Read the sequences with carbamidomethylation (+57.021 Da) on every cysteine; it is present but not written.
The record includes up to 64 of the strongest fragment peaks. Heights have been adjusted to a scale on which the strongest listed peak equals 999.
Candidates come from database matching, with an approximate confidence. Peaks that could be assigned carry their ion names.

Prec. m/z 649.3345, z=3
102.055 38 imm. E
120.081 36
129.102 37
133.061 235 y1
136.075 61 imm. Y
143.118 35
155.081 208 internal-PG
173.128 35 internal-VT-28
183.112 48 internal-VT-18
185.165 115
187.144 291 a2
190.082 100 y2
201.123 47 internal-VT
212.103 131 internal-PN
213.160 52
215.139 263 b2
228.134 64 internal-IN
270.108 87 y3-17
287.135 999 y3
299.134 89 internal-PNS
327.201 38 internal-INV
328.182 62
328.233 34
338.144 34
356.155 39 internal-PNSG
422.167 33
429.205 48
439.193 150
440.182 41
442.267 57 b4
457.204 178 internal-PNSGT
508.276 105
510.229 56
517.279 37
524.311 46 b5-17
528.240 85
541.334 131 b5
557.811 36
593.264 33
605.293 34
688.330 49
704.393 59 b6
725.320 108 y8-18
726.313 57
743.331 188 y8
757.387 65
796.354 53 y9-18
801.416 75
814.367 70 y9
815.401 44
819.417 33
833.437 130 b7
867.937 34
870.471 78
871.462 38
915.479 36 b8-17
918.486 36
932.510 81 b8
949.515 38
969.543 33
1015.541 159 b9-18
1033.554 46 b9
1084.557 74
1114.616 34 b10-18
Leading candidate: TLINVYEVTVAPNSGTPGN
Est. probability: 99%
Alternatives: none close
PTMs: none | Theoretical neutral mass: 1944.9793 Da | Backbone bonds with an ion: 12 of 18 | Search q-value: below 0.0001 | Measured neutral mass: 1944.982 Da

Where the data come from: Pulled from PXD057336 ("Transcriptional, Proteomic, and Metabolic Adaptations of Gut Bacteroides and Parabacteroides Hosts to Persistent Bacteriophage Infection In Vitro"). For digestion, trypsin was used. Data were collected with HCD fragmentation on Orbitrap Exploris 480.